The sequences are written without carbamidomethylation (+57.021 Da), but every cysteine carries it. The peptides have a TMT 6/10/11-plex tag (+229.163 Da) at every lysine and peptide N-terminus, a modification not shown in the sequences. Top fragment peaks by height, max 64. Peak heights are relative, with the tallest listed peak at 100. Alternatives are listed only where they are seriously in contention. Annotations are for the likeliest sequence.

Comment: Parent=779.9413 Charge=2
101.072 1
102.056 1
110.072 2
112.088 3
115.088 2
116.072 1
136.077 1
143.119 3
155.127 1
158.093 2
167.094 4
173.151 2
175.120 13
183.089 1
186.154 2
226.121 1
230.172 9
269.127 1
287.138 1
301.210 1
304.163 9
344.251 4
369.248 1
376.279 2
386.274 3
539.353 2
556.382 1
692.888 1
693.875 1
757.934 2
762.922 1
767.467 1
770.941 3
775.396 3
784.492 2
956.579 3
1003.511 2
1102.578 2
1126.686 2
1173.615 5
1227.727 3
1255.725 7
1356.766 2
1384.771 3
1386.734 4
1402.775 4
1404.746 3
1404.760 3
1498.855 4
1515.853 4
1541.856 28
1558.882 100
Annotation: y1 175.120, y2 304.163, y7 775.396, y9 1003.511, y10 1102.578, y11 1173.615, b1 386.274, b3 556.382, b5 784.492, b7 956.579, b9 1126.686, b10 1255.725, b11 1384.771, b11++ 692.888, y1-NH3 158.093, y2-NH3 287.138, b3-NH3 539.353, b5-NH3 767.467, a10 1227.727, p-H2O++ 770.941, p 1558.882, Imm-E 102.056, Imm-R-NH3 112.088, tag ion 230.172
Matches: {"RAVVEATLGEER": "secure"}
Mods: only the fixed ones
Precursor error: +0.2 ppm
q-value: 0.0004
Protein: 30S ribosomal protein S1 (rpsA, Q0KDH6)
Stretches of unproven order: V4-E5, A6-T7, L8-G9

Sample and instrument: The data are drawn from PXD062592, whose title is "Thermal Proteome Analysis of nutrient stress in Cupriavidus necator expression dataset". Sampled organism(s): Cupriavidus necator H16. The sample: strain: H16; material: cells. Peptides were produced with trypsin as the protease. MS used: Q Exactive. These are deconvoluted peaks, so an ion of higher charge, the precursor included, can appear at its 1+ m/z.